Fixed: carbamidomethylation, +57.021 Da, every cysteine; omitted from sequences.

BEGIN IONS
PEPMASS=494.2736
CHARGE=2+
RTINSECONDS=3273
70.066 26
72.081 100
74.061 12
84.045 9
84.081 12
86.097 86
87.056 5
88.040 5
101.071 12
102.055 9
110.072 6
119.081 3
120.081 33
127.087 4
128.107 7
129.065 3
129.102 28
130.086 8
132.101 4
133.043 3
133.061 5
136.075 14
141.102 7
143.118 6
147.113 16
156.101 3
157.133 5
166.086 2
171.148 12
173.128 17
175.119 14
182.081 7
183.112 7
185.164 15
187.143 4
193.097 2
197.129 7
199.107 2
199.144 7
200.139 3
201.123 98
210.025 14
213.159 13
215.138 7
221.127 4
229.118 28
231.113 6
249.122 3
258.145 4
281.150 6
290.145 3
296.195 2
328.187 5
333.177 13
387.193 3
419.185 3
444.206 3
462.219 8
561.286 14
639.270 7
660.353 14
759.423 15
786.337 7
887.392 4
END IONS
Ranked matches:
1. DLVVVEGEK (50%)
2. DIVVVEGEK (50%)
Explained peaks for the first candidate:
- y(1), 147.113
- y(3), 333.177
- y(4), 462.219
- y(5), 561.286
- y(5)(2+), 281.150
- y(6), 660.353
- y(7), 759.423
- b(2), 229.118
- b(3), 328.187
- y(1)-18, 129.102
- y(1)-17, 130.086
- y(2)-18, 258.145
- y(4)-18, 444.206
- a(1), 88.040
- a(2), 201.123
- int VV-28, 171.148
- int LV-28, 185.164
- int VV, 199.144
- int LV, 213.159
- V immonium, 72.081
- E-18 immonium, 84.045
- K-17 immonium, 84.081
- L/I immonium, 86.097
- E immonium, 102.055

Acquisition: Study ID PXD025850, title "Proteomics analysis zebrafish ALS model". Derived from Danio rerio. Sample details: material: whole larvae; time: 6 days post fertilization. Proteins were subjected to digestion with trypsin. Run on Q Exactive.